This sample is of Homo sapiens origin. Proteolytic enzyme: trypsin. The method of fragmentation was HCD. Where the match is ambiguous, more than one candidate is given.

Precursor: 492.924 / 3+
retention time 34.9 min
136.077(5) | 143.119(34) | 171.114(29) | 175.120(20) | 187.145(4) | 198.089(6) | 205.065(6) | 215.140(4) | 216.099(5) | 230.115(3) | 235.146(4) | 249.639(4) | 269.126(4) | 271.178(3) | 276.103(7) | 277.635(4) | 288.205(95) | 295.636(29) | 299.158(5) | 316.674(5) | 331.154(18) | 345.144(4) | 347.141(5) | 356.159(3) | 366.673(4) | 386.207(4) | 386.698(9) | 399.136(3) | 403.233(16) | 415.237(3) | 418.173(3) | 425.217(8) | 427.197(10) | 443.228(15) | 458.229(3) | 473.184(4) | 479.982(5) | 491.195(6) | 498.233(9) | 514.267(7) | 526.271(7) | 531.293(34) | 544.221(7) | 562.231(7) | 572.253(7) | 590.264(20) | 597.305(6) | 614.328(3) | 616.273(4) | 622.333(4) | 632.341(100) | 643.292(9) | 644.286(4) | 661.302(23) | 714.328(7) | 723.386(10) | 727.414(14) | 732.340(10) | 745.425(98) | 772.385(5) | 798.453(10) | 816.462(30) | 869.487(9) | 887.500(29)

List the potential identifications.
VAGSAGM[+15.9949]AALTQDIR (prob. 0.99)

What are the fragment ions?
y1 = 175.120, y2 = 288.205, y3 = 403.233, y4 = 531.293, y5 = 632.341, y5(2+) = 316.674, y6 = 745.425, y7 = 816.462, y8 = 887.500, b2 = 171.114, b5 = 386.207, b6 = 443.228, b7 = 590.264, b8 = 661.302, b9 = 732.340, y2-NH3 = 271.178, y4-NH3 = 514.267, y5-H2O = 614.328, y6-H2O = 727.414, y7-H2O = 798.453, y8-H2O = 869.487, b6-H2O = 425.217, b7-H2O = 572.253, b8-CH4SO = 597.305, b8-H2O = 643.292, b9-H2O = 714.328, a2 = 143.119, internal-LT-CO = 187.145, internal-AGS-H2O = 198.089, internal-GM[+15.9949] = 205.065, internal-LT = 215.140, internal-AGS = 216.099, internal-TQ = 230.115, internal-AGM[+15.9949] = 276.103, internal-TQD = 345.144, internal-AGM[+15.9949]A = 347.141, internal-LTQD = 458.229

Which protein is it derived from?
Transferrin receptor protein 2 (TFR2, Q9UP52), residues 166 to 180.

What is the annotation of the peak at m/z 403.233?
For m/z 403.233, the assignment is y3: the last 3 residues (DIR), charge 1+.

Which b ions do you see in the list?
b2, b5, b6, b7, b8 and b9.

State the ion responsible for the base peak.
m/z 632.341 is labelled y5, which refers to the last 5 residues (TQDIR), charge 1+.